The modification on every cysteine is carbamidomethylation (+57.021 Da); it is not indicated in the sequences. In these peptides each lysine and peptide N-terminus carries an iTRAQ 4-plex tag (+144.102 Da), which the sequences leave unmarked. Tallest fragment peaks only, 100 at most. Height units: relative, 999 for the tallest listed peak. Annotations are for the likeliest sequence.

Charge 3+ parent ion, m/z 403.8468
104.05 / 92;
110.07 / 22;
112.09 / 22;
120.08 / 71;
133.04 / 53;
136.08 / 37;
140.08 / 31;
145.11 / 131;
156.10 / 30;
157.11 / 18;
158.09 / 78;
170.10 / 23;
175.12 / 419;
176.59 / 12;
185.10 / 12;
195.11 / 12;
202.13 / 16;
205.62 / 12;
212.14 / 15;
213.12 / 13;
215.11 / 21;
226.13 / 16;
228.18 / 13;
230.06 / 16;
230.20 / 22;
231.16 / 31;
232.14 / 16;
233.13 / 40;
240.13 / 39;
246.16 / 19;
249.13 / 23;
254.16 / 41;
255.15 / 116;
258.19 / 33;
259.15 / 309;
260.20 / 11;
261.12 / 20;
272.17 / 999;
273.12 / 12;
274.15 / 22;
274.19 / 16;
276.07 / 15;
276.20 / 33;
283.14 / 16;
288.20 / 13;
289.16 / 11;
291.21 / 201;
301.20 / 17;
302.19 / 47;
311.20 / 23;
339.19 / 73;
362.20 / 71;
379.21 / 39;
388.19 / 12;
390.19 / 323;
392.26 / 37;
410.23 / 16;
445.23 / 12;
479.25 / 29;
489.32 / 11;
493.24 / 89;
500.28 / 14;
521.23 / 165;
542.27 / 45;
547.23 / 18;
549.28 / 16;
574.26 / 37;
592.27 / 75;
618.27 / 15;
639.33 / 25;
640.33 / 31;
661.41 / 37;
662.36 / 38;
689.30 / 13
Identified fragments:
- 175.12: y1
- 272.17: y2
- 547.23: y4
- 618.27: y5
- 689.30: y6
- 259.15: b1
- 390.19: b2
- 521.23: b3
- 592.27: b4
- 157.11: y1-H2O
- 158.09: y1-NH3
- 254.16: y2-H2O
- 255.15: y2-NH3
- 574.26: b4-H2O
- 231.16: a1
- 362.20: a2
- 493.24: a3
- 276.07: int. CD
- 104.05: Imm-M
- 112.09: Imm-R-NH3
- 133.04: Imm-C(cam)
- 145.11: intact tag
ID: NMMAACDPR (confidence 99%)
Mods: only the fixed ones
Mass error: -3.0 ppm
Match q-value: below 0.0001
Neutral mass: 1208.519 Da

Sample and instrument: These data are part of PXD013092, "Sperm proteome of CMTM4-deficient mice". Species of origin: Mus musculus. Conditions of this sample: material: sperm; itraq mix: Cmtm4 knockout and wild type. Peptides were produced with trypsin as the protease. MS instrument: Q Exactive.